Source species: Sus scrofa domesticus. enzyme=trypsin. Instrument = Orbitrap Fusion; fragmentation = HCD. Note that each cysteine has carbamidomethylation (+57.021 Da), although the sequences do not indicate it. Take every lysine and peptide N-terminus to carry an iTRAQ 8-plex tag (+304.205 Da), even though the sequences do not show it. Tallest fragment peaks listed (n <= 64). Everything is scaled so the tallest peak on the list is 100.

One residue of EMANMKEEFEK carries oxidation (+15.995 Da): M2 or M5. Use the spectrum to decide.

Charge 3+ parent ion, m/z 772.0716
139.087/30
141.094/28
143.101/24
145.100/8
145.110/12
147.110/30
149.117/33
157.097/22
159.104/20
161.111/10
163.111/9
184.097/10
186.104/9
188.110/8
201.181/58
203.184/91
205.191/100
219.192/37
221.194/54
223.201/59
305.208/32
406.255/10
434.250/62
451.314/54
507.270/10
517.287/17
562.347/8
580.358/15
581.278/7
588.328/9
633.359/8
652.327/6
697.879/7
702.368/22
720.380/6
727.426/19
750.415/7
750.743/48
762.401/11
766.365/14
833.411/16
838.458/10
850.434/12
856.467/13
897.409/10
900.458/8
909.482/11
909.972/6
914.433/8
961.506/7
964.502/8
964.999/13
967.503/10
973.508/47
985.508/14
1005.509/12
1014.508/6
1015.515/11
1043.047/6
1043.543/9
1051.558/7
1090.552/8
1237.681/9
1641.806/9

When tested against b(3) at 652.327 and b(4) at 766.365, the placement at M2 holds and the placement at M5 does not. Site = M2; peptide = EM(ox)ANMKEEFEK.

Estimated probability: 0.99
Fragment assignments: a(1) (406.255), b(1) (434.250), y(1) (451.314), b(2)-CH4SO (517.287), y(2)-H2O (562.347), y(2) (580.358), b(3)-CH4SO (588.328), b(3) (652.327), b(4)-CH4SO (702.368), y(3) (727.426), prec-CH4SO+++ (750.743), b(4) (766.365), b(5)-CH4SO (833.411), y(4)-H2O (838.458), y(4) (856.467), b(5) (897.409), y(5)-H2O (967.503), y(5) (985.508)